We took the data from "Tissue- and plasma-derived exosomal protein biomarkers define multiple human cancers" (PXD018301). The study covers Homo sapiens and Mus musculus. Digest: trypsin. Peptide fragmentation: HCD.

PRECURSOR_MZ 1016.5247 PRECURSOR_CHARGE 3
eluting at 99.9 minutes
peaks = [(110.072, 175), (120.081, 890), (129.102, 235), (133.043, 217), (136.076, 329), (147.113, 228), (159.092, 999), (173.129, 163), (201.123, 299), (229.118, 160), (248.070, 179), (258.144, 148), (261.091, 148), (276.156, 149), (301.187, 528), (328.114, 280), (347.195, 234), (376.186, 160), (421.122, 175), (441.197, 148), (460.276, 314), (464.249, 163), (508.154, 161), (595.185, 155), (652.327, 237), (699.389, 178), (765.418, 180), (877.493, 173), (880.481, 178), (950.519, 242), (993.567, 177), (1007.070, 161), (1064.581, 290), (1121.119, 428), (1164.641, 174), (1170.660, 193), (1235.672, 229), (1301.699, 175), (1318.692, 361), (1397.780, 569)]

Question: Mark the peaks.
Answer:
immonium F	120.081
y13	1397.780
y20++	1121.119
y4	460.276
b2	201.123
y19++	1064.581
y17++	950.519
y1-H2O	129.102
y3	347.195
y1	147.113
immonium C(cam)	133.043
y21++	1170.660
int(SC(cam))	248.070
y8	880.481
y13++	699.389
y9	993.567
int(C(cam)ME)	421.122
immonium H	110.072
a2	173.129
y18++	1007.070
int(SC(cam)ME)	508.154
int(EV)	229.118
int(DLF)	376.186
y2	276.156
y2-H2O	258.144
int(ME)	261.091

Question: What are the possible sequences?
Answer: ISSC(cam)MEVLDLFLNQPHAVLSSFVLAEK
Confidence in the match: confident

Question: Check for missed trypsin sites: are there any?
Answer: It has none.

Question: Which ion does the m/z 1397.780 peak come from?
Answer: The peak at m/z 1397.780 is assigned to y13, which represents the last 13 residues (PHAVLSSFVLAEK), charge 1+.

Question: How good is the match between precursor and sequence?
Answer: Compared with the calculated m/z (1016.5242), the error amounts to +0.5 ppm.